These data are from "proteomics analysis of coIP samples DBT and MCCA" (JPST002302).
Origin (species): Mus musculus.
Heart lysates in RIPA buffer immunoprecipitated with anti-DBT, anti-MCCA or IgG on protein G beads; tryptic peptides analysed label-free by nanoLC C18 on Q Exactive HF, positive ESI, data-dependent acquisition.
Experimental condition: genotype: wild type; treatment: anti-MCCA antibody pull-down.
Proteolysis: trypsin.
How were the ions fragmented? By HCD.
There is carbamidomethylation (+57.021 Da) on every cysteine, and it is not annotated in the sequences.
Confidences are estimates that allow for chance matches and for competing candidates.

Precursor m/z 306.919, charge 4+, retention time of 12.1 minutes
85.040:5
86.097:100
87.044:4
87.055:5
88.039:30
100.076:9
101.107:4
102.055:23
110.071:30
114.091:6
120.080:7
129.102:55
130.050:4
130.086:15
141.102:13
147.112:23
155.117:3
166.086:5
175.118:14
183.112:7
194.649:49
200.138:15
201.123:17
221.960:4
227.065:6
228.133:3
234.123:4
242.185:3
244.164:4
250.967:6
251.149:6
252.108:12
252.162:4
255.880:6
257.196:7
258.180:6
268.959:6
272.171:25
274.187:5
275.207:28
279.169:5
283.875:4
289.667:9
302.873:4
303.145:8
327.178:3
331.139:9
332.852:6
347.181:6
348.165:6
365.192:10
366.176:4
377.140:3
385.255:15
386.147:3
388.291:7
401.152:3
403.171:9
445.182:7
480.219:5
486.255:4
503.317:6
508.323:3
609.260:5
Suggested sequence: DIHNLEDIKK - 99%
Monoisotopic mass: 1223.6510 Da; Explained intensity: 67%; Bonds covered: 7 of 9; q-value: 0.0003; Species: Mus musculus; Measured neutral mass: 1223.647 Da
Fragment ions: 86.097 L/I immonium, 87.055 N immonium, 88.039 a1, 101.107 K immonium, 102.055 E immonium, 110.071 H immonium, 129.102 y1-H2O, 130.086 y1-NH3, 147.112 y1, 194.649 y3++, 200.138 int NL-CO, 201.123 a2, 228.133 int NL, 242.185 int IK, 251.149 int IH, 252.108 int HN, 252.162 y4++, 257.196 y2-H2O, 258.180 y2-NH3, 275.207 y2, 332.852 y8+++, 348.165 b3-H2O, 365.192 int IHN, 366.176 b3, 388.291 y3, 480.219 b4, 486.255 int EDIK, 503.317 y4